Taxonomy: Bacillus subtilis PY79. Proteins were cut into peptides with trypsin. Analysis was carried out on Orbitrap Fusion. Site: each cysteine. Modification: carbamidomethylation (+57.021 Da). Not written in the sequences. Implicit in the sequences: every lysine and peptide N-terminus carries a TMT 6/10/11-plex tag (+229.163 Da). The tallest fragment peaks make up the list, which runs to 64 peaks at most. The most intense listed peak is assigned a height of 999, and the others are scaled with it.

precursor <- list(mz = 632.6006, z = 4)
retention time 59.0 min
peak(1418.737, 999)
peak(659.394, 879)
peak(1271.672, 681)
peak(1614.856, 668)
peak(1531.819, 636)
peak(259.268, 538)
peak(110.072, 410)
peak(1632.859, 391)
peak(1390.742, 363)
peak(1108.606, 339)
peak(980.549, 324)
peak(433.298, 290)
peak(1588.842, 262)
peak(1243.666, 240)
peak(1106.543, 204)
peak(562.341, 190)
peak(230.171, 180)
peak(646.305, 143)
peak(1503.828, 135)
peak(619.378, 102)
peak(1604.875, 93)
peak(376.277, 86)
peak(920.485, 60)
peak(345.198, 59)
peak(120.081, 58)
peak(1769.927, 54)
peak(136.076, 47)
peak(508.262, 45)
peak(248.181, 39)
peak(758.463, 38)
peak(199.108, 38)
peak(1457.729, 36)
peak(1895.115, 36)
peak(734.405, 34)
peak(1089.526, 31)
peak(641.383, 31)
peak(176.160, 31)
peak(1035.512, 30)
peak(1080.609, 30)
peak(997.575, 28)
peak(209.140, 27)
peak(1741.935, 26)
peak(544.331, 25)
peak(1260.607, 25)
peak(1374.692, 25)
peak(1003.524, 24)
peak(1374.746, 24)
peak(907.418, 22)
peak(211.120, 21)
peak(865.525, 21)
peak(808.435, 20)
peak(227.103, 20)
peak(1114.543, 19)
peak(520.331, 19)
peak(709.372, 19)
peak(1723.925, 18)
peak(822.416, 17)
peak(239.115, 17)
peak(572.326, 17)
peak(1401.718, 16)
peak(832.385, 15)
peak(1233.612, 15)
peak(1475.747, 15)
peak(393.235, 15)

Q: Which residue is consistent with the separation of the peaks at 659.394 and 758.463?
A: For a gap of 99.069, the match is valine (V), with residue mass 99.068.

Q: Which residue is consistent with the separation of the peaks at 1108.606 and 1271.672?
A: Observed 163.066, residue mass 163.063, matched to tyrosine (Y).

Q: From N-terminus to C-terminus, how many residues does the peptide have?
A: It has 15 residues.

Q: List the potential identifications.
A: YDKDQYFLTHVPEGK
Reliability: confident, 99%

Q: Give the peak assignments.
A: 110.072 is immonium H, 120.081 is immonium F, 136.076 is immonium Y, 199.108 is int(PE-CO), 211.120 is int(TH-CO), 227.103 is int(PE), 230.171 is cleaved tag, 239.115 is int(TH), 376.277 is y1, 393.235 is b1, 433.298 is y2, 508.262 is b2, 544.331 is y3-H2O, 562.341 is y3, 641.383 is y4-H2O, 659.394 is y4, 758.463 is y5, 865.525 is b3, 980.549 is b4, 1080.609 is a5, 1108.606 is b5, 1271.672 is b6, 1390.742 is a7, 1401.718 is b7-NH3, 1418.737 is b7, 1503.828 is a8, 1531.819 is b8, 1604.875 is a9, 1614.856 is b9-H2O, 1632.859 is b9, 1741.935 is a10, 1769.927 is b10

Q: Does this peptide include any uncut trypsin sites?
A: 1, after K3.

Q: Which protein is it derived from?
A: ATP-dependent zinc metalloprotease FtsH (ftsH, P37476), residues 70 to 84.

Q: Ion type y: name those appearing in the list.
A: y1, y2, y3, y4 and y5.